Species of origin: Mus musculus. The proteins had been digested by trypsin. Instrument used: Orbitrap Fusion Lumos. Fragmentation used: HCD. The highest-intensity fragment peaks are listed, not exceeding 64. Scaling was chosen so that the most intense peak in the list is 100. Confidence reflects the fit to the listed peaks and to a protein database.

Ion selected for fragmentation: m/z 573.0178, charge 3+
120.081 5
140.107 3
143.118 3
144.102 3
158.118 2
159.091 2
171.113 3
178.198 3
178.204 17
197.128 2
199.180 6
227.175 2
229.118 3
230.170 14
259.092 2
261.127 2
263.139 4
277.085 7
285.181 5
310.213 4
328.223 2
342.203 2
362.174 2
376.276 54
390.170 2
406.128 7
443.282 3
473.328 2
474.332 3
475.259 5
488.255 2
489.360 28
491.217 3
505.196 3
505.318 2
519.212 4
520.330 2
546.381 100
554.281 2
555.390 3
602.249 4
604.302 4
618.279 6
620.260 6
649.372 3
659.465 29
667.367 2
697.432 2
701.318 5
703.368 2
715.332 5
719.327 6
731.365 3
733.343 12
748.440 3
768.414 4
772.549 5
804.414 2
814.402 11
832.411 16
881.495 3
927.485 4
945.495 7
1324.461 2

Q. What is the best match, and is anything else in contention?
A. LTLM(+15.99)EEVLLLGLK(+229.16)
Chance of being right: 99%

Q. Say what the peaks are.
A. 143.12 is int(LG-28), 171.11 is int(LG), 197.13 is b2-18, 199.18 is int(LL-28), 227.18 is int(LL), 229.12 is int(EV), 230.17 is whole tag, 259.09 is int(EE), 261.13 is int(LM(+15.99)), 277.09 is int(M(+15.99)E), 310.21 is b3-18, 328.22 is b3, 342.20 is int(EVL), 362.17 is int(TLM(+15.99)), 376.28 is y1, 390.17 is int(LM(+15.99)E), 406.13 is int(M(+15.99)EE), 475.26 is b4, 489.36 is y2, 491.22 is int(TLM(+15.99)E), 505.20 is int(M(+15.99)EEV), 519.21 is int(LM(+15.99)EE), 546.38 is y3, 604.30 is b5, 659.47 is y4, 715.33 is b6-18, 733.34 is b6, 768.41 is b7-64, 772.55 is y5, 804.41 is a7, 814.40 is b7-18, 832.41 is b7, 881.50 is b8-64, 927.49 is b8-18, 945.50 is b8

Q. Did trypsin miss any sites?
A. Zero missed sites.